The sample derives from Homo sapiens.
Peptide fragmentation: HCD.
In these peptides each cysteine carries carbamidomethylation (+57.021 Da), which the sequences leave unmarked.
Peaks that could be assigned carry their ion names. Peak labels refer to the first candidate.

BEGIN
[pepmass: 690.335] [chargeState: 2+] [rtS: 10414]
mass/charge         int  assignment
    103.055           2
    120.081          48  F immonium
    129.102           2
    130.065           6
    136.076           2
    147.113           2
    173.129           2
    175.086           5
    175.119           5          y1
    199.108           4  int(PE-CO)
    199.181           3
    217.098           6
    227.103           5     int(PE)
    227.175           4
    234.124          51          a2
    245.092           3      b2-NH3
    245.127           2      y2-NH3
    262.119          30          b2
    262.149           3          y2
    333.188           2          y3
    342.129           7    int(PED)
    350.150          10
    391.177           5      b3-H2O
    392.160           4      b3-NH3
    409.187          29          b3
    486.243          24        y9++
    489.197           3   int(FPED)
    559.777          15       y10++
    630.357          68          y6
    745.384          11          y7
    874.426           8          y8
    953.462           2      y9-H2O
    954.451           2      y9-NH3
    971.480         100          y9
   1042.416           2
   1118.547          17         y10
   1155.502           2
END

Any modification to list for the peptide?
Negative.

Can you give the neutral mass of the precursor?
From (m/z − 1.00728) × 2 we get 1378.655 Da.

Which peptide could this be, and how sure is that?
#1 NFFPEDPSLASR (firm, 99%)